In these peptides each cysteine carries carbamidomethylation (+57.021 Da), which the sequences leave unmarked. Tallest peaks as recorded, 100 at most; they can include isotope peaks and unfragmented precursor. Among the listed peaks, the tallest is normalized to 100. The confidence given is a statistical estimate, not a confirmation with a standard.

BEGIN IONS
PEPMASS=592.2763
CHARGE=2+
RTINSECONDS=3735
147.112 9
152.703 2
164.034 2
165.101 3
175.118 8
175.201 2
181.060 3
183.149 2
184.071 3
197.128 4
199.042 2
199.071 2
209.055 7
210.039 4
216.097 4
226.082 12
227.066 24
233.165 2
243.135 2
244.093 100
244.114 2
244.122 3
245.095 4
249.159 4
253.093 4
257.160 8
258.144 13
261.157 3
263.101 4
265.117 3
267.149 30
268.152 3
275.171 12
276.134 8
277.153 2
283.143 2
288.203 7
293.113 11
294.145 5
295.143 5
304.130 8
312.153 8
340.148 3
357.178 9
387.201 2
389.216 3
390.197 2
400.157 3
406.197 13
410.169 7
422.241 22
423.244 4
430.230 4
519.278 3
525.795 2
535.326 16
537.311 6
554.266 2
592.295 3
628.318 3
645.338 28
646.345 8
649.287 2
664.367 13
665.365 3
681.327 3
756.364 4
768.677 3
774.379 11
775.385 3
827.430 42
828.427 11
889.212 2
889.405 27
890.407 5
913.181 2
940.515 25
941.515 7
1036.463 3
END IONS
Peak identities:
175.12: y1
288.20: y2
645.34: y5
774.38: y6
889.41: y7
1036.46: y8
295.14: b2
410.17: b3
756.36: y6-H2O
267.15: a2
268.15: a2 M+1
646.35: y5 M+1
775.39: y6 M+1
890.41: y7 M+1
Suggested sequence: FFDEPMELR
Estimated confidence: very strong, 99%
PTMs: none; Elemental formula: C54H78N12O16S; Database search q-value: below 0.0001; Precursor neutral mass: 1182.538 Da

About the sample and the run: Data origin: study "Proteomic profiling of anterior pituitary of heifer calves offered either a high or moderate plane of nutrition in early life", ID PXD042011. The sample comes from Bos taurus. Conditions of this sample: material: anterior pituitary; time: 21 weeks of age. Digestion was done with trypsin. For these measurements the instrument was Q Exactive HF and fragmentation was done by HCD.